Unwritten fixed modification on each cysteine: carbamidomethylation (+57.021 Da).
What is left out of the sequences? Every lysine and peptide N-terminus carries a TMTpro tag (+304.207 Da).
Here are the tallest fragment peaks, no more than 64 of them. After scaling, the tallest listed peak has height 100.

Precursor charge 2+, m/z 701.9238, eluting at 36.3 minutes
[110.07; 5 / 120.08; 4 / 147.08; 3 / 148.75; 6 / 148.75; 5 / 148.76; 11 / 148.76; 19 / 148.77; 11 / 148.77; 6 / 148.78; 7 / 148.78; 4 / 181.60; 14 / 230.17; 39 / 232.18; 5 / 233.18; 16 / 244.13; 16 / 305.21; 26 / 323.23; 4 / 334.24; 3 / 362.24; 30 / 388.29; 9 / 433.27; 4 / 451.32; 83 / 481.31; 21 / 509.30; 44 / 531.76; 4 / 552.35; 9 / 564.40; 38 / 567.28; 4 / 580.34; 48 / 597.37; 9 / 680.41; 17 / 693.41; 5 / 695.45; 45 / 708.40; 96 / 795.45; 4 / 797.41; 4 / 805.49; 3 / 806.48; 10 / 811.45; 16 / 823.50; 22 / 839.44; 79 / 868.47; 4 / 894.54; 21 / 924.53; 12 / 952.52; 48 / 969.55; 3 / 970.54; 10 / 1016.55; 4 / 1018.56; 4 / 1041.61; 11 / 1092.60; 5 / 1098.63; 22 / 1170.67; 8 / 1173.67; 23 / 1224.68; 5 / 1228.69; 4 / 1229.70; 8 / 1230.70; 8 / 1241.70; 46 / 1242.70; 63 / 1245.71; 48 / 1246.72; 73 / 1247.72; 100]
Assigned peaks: 708.40 b4, 451.32 y1, 839.44 b5, 952.52 b6, 580.34 b3, 695.45 y3, 509.30 b2, 564.40 y2, 362.24 b1, 305.21 intact tag, 823.50 y4, 894.54 y5, 481.31 a2, 680.41 a4, 811.45 a5, 924.53 a6, 1041.61 y6, 806.48 y4-NH3, 552.35 a3, 693.41 p-NH3++, 120.08 imm. F, 805.49 y4-H2O, 334.24 a1
Best candidate: GFAQMLK (high)
Mods: only the fixed ones
Elemental formula: C52[13C]14H109N11[15N]4O15S
Mass error: +2.2 ppm
Intensity explained: 52%
Backbone bonds with an ion: 6 of 6
Precursor neutral mass: 1401.833 Da
Peptide ends: one end was not made by the enzyme

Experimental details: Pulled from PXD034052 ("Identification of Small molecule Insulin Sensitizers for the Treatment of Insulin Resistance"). The sample originates from Mus musculus. The protease used was trypsin. The mass spectrometer used was Orbitrap Eclipse, with HCD as the fragmentation method.